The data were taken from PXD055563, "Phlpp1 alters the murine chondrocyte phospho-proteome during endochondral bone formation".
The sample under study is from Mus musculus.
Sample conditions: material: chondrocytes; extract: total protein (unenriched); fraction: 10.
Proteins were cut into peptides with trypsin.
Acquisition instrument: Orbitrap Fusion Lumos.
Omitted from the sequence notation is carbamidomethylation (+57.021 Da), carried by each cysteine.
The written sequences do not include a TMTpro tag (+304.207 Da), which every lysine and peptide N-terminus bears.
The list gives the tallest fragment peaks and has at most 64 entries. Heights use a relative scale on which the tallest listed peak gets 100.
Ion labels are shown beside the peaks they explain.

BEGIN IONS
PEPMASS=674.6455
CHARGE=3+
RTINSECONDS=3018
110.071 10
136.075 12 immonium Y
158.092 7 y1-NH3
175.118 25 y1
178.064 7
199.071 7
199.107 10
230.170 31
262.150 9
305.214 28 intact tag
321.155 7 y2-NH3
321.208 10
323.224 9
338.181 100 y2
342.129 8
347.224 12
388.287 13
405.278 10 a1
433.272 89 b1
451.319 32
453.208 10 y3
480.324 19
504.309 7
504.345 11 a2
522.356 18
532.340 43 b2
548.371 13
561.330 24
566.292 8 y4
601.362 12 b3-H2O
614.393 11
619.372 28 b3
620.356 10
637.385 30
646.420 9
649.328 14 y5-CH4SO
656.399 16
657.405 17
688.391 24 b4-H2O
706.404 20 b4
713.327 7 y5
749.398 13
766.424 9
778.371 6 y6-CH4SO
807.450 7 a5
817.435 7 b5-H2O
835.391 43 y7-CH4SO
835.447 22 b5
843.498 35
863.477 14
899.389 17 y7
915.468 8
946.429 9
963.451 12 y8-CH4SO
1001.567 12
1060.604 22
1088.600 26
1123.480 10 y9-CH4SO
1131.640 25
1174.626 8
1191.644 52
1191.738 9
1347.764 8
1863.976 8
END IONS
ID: QVSSECQGEM[Oxidation]LDYR
Match confidence: secure
Modifications: oxidation on M10
Molecular formula: C76[13C]7H133N21[15N]2O31S2
Precursor error: -0.4 ppm
Matched intensity: 50%
Bond coverage: 11 of 13
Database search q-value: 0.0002
Protein match: Golgi apparatus protein 1 (Glg1, Q61543)
Position in protein: 410-423
Protein's organism: Mus musculus